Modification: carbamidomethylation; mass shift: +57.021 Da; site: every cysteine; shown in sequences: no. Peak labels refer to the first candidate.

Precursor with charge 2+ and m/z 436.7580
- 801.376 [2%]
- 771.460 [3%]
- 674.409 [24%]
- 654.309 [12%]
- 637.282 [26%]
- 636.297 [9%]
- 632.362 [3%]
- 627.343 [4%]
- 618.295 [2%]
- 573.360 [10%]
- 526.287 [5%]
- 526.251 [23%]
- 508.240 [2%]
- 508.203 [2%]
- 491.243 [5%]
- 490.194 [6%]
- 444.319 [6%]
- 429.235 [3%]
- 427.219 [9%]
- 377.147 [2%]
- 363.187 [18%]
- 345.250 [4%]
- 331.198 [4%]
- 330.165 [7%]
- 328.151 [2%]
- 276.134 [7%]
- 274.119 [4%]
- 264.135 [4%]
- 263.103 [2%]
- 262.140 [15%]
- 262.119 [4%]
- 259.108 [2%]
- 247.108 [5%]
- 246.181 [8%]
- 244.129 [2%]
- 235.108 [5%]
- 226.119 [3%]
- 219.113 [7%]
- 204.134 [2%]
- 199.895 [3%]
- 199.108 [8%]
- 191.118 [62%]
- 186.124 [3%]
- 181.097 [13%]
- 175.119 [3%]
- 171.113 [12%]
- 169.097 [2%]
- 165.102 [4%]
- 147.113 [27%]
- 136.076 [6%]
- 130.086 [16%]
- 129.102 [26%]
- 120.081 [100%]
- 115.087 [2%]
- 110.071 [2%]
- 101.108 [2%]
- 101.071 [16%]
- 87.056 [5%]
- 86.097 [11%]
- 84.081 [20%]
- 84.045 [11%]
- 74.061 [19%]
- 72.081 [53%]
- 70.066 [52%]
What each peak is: [(72.08, "imm V"), (70.07, "imm P"), (147.11, "y1"), (129.10, "y1-H2O"), (674.41, "y6"), (84.08, "imm K-NH3"), (74.06, "a1"), (130.09, "y1-NH3"), (181.10, "b2-H2O"), (171.11, "a2"), (84.05, "imm E-H2O"), (573.36, "y5"), (427.22, "internal PTEV"), (199.11, "b2"), (246.18, "y2"), (330.17, "internal TEV"), (444.32, "y4"), (526.29, "internal PTEVV"), (345.25, "y3"), (627.34, "b6"), (429.24, "internal TEVV"), (771.46, "y7"), (101.11, "imm K"), (328.15, "internal PTE")]
Sequence: TPTEVVVK
P(correct): 99%
Monoisotopic mass: 871.5015 Da
Mass error: -0.0 ppm
Backbone bonds with an ion: 7 of 7
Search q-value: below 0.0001
Observed mass: 871.501 Da
Order not shown by the fragments: none

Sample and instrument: The biological material was derived from Schistosoma mansoni. Conditions of this sample: material: esophageal fragment; time: adult, 45 days after mouse infection. Digestion enzyme: trypsin.